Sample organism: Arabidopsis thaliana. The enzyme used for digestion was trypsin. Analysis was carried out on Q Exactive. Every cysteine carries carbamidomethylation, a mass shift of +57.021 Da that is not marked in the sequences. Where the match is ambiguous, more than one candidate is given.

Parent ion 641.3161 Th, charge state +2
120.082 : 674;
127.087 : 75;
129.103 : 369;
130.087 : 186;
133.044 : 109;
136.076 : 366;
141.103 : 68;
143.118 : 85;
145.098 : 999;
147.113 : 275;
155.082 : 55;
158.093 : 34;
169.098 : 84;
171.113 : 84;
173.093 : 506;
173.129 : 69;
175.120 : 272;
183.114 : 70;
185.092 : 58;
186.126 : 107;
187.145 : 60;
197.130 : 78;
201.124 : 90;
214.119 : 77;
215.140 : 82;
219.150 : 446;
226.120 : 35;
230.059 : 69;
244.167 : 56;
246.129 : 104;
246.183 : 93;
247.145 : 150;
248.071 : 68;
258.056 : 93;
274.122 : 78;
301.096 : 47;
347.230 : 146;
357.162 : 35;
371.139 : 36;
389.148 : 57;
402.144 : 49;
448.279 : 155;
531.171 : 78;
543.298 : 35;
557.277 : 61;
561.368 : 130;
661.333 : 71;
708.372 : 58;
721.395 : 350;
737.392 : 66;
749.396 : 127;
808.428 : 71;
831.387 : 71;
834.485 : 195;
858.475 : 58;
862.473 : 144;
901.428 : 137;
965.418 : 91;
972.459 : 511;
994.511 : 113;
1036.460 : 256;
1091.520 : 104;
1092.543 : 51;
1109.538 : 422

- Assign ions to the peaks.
  147.113 is y1, 246.183 is y2, 347.230 is y3, 448.279 is y4, 561.368 is y5, 721.395 is y6, 834.485 is y7, 994.511 is y8, 1109.538 is y9, 173.093 is b2, 1036.460 is b9, 129.103 is y1-H2O, 130.087 is y1-NH3, 1091.520 is y9-H2O, 155.082 is b2-H2O, 145.098 is a2, 173.129 is internal-TV-CO, 183.114 is internal-TV-H2O, 187.145 is internal-LT-CO, 197.130 is internal-LT-H2O, 201.124 is internal-TV, 215.140 is internal-LT, 246.129 is internal-CL-CO, 274.122 is internal-CL, 371.139 is internal-S(fo)CL-H2O, 389.148 is internal-S(fo)CL, 133.044 is imm C(cam)

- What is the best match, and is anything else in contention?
  TAS(fo)CLCLTTVK
Reliability: 90%
Alternative assignments: none

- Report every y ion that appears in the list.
  y1, y2, y3, y4, y5, y6, y7, y8 and y9.

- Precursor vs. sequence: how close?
  The calculated value is m/z 641.3125, and the resulting error is +5.6 ppm.

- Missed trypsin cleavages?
  No site was missed.

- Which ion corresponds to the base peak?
  The ion at m/z 145.098 is a2, corresponding to the first 2 residues (TA), charge 1+, minus CO.